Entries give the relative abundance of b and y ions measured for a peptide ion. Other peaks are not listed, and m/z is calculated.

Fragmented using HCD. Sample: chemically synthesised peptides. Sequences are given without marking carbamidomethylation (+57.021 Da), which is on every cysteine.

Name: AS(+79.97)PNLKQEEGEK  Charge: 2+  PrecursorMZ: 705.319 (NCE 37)
(147.113,559) y1;
(239.043,20) b2;
(276.155,120) y2;
(333.177,599) y3;
(424.211,30) y7++;
(450.138,20) b4;
(462.219,400) y4;
(480.753,50) y8++;
(537.775,80) y9++;
(586.301,500) y10++;
(591.262,350) y5;
(719.321,729) y6;
(847.416,999) y7;
(960.500,509) y8;
(1074.543,509) y9;
(1171.595,50) y10

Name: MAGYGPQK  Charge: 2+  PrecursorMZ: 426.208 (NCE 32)
(147.113,80) y1;
(203.085,290) b2;
(260.106,110) b3;
(275.171,30) y2;
(296.658,20) y5++;
(372.224,350) y3;
(429.246,559) y4;
(592.309,170) y5;
(649.330,999) y6;
(720.367,969) y7

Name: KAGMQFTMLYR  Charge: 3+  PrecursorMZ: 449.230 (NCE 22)
(175.119,40) y1;
(226.137,30) y3++;
(258.634,60) b5++;
(291.657,100) y4++;
(332.168,40) b6++;
(338.182,290) y2;
(342.181,90) y5++;
(382.692,230) b7++;
(388.201,120) b4;
(415.715,30) y6++;
(451.266,699) y3;
(516.260,490) b5;
(582.307,999) y4;
(663.328,360) b6;
(683.354,569) y5;
(764.376,180) b7;
(830.423,160) y6;
(895.416,80) b8

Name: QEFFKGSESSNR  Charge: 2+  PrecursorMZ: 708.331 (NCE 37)
(175.119,100) y1;
(258.108,250) b2;
(289.162,20) y2;
(376.194,30) y3;
(405.177,160) b3;
(432.712,130) y8++;
(463.226,190) y4;
(506.246,80) y9++;
(579.781,30) y10++;
(592.269,60) y5;
(644.302,10) y11++;
(679.301,140) y6;
(736.322,999) y7;
(864.417,450) y8;
(1011.485,260) y9;
(1158.554,190) y10;
(1287.596,20) y11